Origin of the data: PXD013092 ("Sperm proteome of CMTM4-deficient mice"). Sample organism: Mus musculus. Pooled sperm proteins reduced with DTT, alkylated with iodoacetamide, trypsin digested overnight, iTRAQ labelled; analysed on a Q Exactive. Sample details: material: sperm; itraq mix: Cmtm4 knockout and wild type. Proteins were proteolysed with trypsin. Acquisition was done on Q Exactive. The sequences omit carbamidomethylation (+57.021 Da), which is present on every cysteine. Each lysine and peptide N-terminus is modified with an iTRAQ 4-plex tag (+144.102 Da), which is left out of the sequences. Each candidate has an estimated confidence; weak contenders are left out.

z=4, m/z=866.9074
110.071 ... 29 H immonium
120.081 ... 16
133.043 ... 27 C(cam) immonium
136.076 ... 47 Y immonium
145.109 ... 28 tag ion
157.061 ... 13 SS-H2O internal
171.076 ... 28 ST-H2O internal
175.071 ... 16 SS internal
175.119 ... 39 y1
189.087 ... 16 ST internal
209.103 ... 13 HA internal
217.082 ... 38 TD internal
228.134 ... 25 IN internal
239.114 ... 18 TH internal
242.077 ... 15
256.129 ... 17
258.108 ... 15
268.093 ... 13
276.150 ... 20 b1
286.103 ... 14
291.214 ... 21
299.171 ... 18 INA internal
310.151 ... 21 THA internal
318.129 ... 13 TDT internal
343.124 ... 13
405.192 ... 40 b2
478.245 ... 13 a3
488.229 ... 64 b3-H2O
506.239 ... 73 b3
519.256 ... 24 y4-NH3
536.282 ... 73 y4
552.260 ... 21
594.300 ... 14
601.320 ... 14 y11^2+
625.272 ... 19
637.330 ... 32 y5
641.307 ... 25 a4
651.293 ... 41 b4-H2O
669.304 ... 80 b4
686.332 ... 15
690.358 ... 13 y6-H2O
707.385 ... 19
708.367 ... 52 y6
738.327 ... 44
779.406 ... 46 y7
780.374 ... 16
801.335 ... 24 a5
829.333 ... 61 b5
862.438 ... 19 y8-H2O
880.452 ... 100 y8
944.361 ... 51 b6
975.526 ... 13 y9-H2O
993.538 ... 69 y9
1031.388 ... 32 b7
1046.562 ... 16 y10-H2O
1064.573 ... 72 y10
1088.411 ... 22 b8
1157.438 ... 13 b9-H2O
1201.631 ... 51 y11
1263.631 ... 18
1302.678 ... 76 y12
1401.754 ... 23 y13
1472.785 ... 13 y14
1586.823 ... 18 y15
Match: METYCN[+0.9840]SGSTDTSSVINAVTHALTAATPYTR
Assignment confidence: 99%
Not ruled out: nothing close
Modifications: deamidation on N6; Calculated mass: 3463.5993 Da; Precursor error: +0.3 ppm; Backbone bonds with an ion: 21 of 30; Source protein: D-beta-hydroxybutyrate dehydrogenase, mitochondrial (Bdh1, Q80XN0); Measured neutral mass: 3463.600 Da; Stretches of unproven order: S9-I16, P28-T30